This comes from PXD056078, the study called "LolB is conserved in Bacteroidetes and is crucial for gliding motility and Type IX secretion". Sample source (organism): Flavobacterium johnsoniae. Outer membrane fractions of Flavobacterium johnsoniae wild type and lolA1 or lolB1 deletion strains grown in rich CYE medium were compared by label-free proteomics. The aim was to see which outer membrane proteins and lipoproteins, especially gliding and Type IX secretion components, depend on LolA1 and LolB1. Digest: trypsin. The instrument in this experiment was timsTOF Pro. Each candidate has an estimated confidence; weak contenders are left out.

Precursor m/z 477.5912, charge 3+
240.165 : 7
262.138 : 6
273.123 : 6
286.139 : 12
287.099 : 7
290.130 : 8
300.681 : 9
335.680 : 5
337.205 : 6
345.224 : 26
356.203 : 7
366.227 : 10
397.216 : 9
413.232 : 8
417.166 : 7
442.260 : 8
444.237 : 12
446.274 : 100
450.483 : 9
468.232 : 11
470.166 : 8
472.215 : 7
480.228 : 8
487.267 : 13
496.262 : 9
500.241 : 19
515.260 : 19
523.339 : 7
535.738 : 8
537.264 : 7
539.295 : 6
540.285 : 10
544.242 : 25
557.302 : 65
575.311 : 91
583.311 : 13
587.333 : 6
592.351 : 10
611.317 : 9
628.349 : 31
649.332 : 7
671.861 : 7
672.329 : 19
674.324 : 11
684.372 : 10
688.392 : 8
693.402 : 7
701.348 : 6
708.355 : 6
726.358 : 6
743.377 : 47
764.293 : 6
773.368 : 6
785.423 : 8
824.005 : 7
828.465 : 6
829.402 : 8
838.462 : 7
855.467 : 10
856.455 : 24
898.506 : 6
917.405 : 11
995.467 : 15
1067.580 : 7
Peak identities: {"y3 +GLR": 345.224, "y4 +T": 446.274, "y5 +E": 575.311, "y6 +I": 688.392, "b4": 515.260, "b5 +L": 628.349, "b6 +D": 743.377, "b7 +I": 856.455, "y5-H2O": 557.302, "y7-H2O": 785.423, "y8-H2O": 898.506, "y11-NH3++": 671.861, "b5-NH3": 611.317, "b6-NH3": 726.358, "b7-H2O": 838.462, "a4": 487.267, "a7": 828.465, "int EWLD": 544.242}
Sequences that fit:
#1 AKEWLDIETGLR - high
Chemical formula: C64H103N17O20
Error: -3.3 ppm
Bond coverage: 6 of 11
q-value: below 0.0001
Protein match: TonB-dependent receptor, plug (Fjoh_3092, A5FFB9)
Residues: 451-462
Protein's organism: Flavobacterium johnsoniae
Neutral mass: 1429.752 Da